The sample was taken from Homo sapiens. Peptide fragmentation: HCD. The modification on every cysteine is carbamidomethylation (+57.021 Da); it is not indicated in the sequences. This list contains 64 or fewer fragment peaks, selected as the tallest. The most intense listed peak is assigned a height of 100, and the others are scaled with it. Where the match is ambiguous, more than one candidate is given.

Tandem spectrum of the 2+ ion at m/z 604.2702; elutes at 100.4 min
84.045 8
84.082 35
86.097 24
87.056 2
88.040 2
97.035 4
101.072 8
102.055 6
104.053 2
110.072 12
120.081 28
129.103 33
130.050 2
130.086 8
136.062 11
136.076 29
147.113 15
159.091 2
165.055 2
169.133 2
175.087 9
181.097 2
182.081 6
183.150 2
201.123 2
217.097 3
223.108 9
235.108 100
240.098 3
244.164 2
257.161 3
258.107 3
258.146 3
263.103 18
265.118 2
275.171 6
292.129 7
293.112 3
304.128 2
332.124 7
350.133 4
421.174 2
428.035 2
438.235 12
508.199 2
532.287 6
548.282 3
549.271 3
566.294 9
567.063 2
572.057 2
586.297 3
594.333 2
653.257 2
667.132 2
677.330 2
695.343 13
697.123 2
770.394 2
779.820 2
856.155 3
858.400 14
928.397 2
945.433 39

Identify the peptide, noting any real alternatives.
* DFSYEQYQK (0.99)

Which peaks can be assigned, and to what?
84.045 is E-H2O immonium, 84.082 is K-NH3 immonium, 88.040 is a1, 101.072 is Q immonium, 102.055 is E immonium, 120.081 is F immonium, 129.103 is y1-H2O, 130.086 is y1-NH3, 136.076 is Y immonium, 147.113 is y1, 235.108 is a2, 240.098 is EQ-H2O internal, 257.161 is y2-H2O, 258.107 is EQ internal, 258.146 is y2-NH3, 263.103 is b2, 265.118 is YE-CO internal, 275.171 is y2, 292.129 is QY internal, 293.112 is YE internal, 332.124 is b3-H2O, 350.133 is b3, 421.174 is YEQ internal, 438.235 is y3, 548.282 is y4-H2O, 549.271 is y4-NH3, 566.294 is y4, 677.330 is y5-H2O, 695.343 is y5, 858.400 is y6, 928.397 is y7-NH3, 945.433 is y7

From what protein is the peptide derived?
BOS complex subunit NCLN (NCLN, Q969V3), residues 91 to 99.

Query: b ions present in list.
b2 and b3.

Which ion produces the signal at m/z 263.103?
The signal at m/z 263.103 is annotated b2: the first 2 residues (DF), charge 1+.

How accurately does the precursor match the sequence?
With a calculated m/z of 604.2669, the error comes to +5.4 ppm.